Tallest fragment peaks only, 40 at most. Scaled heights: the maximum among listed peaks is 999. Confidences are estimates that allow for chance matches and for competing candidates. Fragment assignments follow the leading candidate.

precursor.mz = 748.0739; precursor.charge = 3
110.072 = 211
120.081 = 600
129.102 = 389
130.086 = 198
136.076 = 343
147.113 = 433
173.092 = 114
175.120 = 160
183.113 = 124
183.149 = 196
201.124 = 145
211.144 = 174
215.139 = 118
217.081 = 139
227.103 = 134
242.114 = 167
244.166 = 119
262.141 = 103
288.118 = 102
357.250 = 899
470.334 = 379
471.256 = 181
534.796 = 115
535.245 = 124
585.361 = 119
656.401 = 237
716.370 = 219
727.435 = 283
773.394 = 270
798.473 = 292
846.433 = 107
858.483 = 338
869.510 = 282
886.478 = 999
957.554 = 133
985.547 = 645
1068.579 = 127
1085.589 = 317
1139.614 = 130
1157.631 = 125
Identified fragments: 120.081: immonium F, 129.102: y1-H2O, 130.086: y1-NH3, 147.113: y1, 173.092: internal TA, 183.113: internal VT-H2O, 183.149: internal LP-CO, 201.124: internal VT, 211.144: internal LP, 217.081: internal TD, 288.118: internal ASE, 357.250: y3, 470.334: y4, 534.796: b10-H2O^2+, 585.361: y5, 656.401: y6, 716.370: b6, 727.435: y7, 773.394: b7, 798.473: y8, 858.483: a8, 869.510: y9, 886.478: b8, 957.554: a9, 985.547: b9, 1068.579: b10-H2O, 1085.589: y11, 1139.614: b11-H2O, 1157.631: b11
Sequence: FVRPTDGLVTASEAAAADLPLK (confidence 99%)
Elemental formula: C100H164N26O32
Theoretical neutral mass: 2241.2005 Da
Share of listed intensity explained: 83%
Measured neutral mass: 2241.200 Da
Residues whose order the peaks leave open: F1-D6, T10-A11, S12-E13, P20-L21

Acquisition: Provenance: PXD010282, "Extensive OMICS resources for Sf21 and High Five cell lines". Species listed for the study: Spodoptera frugiperda and Trichoplusia ni. The protease used was trypsin. Multiply charged fragments may be listed at their singly charged m/z, since the data were charge-deconvoluted.